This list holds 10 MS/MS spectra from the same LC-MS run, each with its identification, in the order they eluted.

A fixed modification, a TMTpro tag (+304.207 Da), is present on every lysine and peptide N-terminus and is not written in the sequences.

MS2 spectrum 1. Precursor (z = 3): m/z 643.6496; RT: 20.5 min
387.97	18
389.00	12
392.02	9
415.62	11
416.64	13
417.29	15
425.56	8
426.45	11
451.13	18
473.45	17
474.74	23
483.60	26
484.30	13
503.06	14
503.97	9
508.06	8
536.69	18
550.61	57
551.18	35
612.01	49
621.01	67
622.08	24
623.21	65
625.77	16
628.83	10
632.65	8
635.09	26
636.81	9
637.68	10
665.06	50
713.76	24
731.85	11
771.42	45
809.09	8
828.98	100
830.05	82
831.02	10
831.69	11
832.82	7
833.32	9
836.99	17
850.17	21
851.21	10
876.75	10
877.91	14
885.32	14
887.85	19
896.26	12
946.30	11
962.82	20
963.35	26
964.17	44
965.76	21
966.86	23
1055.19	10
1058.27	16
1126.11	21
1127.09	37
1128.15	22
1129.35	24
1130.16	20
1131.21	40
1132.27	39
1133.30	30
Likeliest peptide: NSDQTIHPNDDVNR
Confidence: 0.99
Also possible: nothing close
Elemental formula: C72[13C]7H126N24[15N]2O30
Cleavages seen: 7 of 13
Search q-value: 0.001
Peaks accounted for: y7 at 828.98; b3 at 621.01; b7(2+) at 550.61; b11(2+) at 771.42; b6 at 963.35; y8(2+) at 483.60; b10(2+) at 713.76; b3 13C at 622.08; b5 at 850.17; y3 at 387.97; y4 at 503.06; b13(2+) at 877.91; b6-NH3 at 946.30; b5 13C at 851.21; parent-H2O(3+) at 637.68

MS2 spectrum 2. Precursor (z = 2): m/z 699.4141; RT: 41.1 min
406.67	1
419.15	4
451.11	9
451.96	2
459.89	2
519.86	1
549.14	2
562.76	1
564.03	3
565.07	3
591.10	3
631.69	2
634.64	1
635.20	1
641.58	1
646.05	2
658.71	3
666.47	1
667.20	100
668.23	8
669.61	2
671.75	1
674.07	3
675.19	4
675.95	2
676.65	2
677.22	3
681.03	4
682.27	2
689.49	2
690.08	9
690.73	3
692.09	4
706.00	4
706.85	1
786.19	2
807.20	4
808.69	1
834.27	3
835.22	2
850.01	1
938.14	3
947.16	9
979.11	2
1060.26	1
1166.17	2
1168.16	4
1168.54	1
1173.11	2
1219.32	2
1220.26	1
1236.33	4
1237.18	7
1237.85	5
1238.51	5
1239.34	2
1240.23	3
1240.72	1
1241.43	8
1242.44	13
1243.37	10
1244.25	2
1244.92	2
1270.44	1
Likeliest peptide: NTADQIK
Confidence: 0.90
Also possible: nothing close
Elemental formula: C48[13C]14H106N12[15N]4O19
Cleavages seen: 5 of 6
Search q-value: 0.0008
Peaks accounted for: y1 at 451.11; parent-H2O(2+) at 690.08; b6 at 947.16; b4 at 706.00; y3 at 692.09; b1 at 419.15; y3-NH3 at 675.19; y4 at 807.20; b3 at 591.10; y2 at 564.03; b5 at 834.27; y3-H2O at 674.07; y1 13C at 451.96; b4 13C at 706.85

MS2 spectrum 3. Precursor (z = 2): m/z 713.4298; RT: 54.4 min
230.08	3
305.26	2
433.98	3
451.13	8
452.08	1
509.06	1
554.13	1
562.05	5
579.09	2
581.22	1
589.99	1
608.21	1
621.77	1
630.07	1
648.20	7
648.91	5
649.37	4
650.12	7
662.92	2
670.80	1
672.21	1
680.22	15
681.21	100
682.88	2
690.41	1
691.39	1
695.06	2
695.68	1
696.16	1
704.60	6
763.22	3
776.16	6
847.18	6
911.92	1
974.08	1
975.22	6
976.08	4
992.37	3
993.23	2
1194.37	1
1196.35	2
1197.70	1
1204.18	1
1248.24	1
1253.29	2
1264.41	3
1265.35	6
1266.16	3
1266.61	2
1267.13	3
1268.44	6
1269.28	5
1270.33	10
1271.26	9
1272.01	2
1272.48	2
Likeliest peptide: EQTLAQK
Confidence: 0.90
Also possible: nothing close
Elemental formula: C50[13C]14H110N12[15N]4O19
Cleavages seen: 5 of 6
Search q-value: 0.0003
Peaks accounted for: y1 at 451.13; y3 at 650.12; b5 at 847.18; b6 at 975.22; b4 at 776.16; b6 13C at 976.08; y6 at 992.37; y4 at 763.22; b1 at 433.98; y6 13C at 993.23; y2 at 579.09; y1 13C at 452.08

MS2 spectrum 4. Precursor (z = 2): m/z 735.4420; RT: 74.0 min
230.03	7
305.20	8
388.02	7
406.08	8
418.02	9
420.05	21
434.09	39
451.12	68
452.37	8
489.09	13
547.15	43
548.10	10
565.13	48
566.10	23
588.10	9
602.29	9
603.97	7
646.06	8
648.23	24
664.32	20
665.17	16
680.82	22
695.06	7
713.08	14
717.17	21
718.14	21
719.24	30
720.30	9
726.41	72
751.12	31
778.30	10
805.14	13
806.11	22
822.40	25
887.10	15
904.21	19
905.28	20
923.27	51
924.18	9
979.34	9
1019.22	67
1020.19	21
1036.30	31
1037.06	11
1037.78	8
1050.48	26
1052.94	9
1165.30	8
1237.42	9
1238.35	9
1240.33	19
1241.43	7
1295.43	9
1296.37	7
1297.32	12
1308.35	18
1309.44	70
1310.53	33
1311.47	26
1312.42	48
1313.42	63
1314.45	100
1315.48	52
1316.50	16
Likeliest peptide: EITASVNK
Confidence: 0.99
Also possible: nothing close
Elemental formula: C52[13C]14H114N12[15N]4O20
Cleavages seen: 7 of 7
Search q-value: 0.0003
Peaks accounted for: parent-H2O(2+) at 726.41; y1 at 451.12; b7 at 1019.22; y6 at 923.27; y2 at 565.13; b2 at 547.15; b1 at 434.09; y4 at 751.12; y7 at 1036.30; b4 at 719.24; y5 at 822.40; b3 at 648.23; y2 13C at 566.10; b5 at 806.11; b7 13C at 1020.19; b6 at 905.28; y3 at 664.32; a5 at 778.30; b2 13C at 548.10; y6 13C at 924.18; b4 13C at 720.30; a1 at 406.08; y3-H2O at 646.06

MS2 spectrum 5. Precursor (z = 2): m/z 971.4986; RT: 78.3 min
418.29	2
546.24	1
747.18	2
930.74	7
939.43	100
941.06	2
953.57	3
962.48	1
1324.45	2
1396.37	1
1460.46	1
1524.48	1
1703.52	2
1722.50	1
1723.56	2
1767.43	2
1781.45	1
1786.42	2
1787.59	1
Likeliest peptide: LQTM[Oxidation]NSTVEQLSDR
Confidence: 0.90
Also possible: nothing close
Elemental formula: C73[13C]7H137N21[15N]2O30S
Cleavages seen: 4 of 13
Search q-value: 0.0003
Peaks accounted for: b13 at 1767.43; y6 at 747.18; b9 at 1324.45; b2 at 546.24

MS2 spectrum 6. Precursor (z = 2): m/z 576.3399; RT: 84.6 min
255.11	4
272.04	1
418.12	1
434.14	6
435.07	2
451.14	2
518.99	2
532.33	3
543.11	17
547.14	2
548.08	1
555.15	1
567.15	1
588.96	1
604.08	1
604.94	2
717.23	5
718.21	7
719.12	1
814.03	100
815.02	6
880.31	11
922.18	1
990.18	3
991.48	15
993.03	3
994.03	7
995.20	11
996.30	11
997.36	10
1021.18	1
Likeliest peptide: ELGIYPR
Confidence: 0.90
Also possible: nothing close
Elemental formula: C47[13C]7H87N11[15N]2O14
Cleavages seen: 4 of 6
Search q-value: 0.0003
Peaks accounted for: b5 at 880.31; y6 at 718.21; b1 at 434.14; b4 at 717.23; y2-NH3 at 255.11; y3 at 435.07; b2 at 547.14; y2 at 272.04; y6 13C at 719.12

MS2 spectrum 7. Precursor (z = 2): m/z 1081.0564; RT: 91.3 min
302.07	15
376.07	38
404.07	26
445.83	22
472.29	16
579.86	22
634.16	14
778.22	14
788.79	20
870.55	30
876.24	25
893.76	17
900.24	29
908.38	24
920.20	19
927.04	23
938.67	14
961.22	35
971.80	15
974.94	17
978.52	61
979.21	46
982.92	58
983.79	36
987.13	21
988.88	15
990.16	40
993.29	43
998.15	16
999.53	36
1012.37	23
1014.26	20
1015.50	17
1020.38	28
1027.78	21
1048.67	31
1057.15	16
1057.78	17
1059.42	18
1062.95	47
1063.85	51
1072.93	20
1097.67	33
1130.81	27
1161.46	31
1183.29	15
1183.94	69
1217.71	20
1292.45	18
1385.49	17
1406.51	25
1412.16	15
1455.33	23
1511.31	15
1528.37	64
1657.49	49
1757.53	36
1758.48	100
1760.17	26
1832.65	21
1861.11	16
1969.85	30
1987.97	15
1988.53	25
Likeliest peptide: VTEGSTVSINYVSGSSNR
Confidence: 0.90
Also possible: nothing close
Elemental formula: C84[13C]7H150N24[15N]2O34
Cleavages seen: 6 of 17
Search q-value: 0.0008
Peaks accounted for: b7 at 978.52; y3 at 376.07; y17 at 1757.53; y17-H2O(2+) at 870.55; b17-NH3 at 1969.85; b1 at 404.07; parent-NH3(2+) at 1072.93; b10 at 1292.45; b3 at 634.16; b5 at 778.22

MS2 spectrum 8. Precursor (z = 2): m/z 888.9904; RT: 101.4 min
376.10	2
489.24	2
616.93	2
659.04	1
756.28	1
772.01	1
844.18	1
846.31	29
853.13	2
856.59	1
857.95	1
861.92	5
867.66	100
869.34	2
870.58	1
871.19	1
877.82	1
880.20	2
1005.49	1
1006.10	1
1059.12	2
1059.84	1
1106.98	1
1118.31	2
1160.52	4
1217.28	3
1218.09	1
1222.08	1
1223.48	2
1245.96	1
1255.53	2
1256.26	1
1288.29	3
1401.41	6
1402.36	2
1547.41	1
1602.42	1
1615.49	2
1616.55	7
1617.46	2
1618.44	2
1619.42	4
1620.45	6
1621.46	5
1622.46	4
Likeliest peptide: ALQTSAELVQAGER
Confidence: 0.90
Also possible: nothing close
Elemental formula: C69[13C]7H130N20[15N]2O26
Cleavages seen: 4 of 13
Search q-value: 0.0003
Peaks accounted for: y13 at 1401.41; y11 at 1160.52; y12 at 1288.29; b9 at 1217.28; b3 at 616.93; b1 at 376.10; b2 at 489.24; y13 13C at 1402.36; b9 13C at 1218.09

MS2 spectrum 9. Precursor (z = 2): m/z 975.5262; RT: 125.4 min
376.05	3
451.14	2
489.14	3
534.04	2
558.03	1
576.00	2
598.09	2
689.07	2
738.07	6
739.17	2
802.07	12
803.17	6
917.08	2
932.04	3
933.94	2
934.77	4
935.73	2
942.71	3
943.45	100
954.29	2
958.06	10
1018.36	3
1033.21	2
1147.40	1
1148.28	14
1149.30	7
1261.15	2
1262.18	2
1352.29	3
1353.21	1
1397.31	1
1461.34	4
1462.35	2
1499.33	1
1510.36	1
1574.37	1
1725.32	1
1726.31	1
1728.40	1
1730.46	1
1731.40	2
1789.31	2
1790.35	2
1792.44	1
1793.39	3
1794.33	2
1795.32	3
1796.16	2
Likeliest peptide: ALSLNETDGFM[Oxidation]K
Confidence: 0.99
Also possible: nothing close
Elemental formula: C73[13C]14H142N16[15N]4O27S
Cleavages seen: 8 of 11
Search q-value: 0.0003
Peaks accounted for: b8 at 1148.28; y4 at 802.07; b8 13C at 1149.30; y10 at 1461.34; b2 at 489.14; b6 at 932.04; b1 at 376.05; b10 at 1352.29; y6 at 1018.36; b3 at 576.00; b4 at 689.07; y10 13C at 1462.35; y8 at 1261.15; y8 13C at 1262.18; b7 at 1033.21; y2 at 598.09; b10 13C at 1353.21

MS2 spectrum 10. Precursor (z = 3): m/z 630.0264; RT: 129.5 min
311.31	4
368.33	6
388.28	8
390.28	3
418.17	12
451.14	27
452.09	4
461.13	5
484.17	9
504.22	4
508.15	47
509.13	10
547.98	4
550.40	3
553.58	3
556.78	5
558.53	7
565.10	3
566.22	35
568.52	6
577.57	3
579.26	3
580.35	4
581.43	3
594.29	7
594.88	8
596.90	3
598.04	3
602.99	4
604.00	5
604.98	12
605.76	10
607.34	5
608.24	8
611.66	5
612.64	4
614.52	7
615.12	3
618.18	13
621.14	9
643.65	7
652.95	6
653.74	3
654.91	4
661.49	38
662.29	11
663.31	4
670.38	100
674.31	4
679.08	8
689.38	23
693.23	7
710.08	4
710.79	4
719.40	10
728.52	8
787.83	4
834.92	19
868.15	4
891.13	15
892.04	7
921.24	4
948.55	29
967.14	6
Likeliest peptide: EYLSAVNQLDK
Confidence: 0.99
Also possible: nothing close
Elemental formula: C72[13C]14H140N16[15N]4O26
Cleavages seen: 4 of 10
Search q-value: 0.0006
Peaks accounted for: b9(2+) at 661.49; y2 at 566.22; y1 at 451.14; b6(2+) at 484.17; y3 at 679.08; y5(2+) at 461.13; y1 13C at 452.09

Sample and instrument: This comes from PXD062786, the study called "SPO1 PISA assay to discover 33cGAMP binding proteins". The origin of the sample is Bacillus phage SPO1. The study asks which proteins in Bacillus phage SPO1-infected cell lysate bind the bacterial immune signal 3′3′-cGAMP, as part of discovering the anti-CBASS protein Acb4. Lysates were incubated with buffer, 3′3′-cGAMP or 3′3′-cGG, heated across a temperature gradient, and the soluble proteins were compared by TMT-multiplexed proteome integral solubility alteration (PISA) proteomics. Infected lysate plus ligand (200 µM) heated 48–58 °C; soluble fraction reduced, alkylated, precipitated, trypsin/LysC digested, TMTpro 16-plex labelled, pooled, high-pH fractionated (6); Orbitrap Eclipse with FAIMS, 180-min nanoLC, SPS-MS3 quantification. Proteins were cut into peptides with trypsin. Mass spectrometer: Orbitrap Eclipse. Fragmentation method: CID. Expect fragment mass errors of up to 0.5 m/z.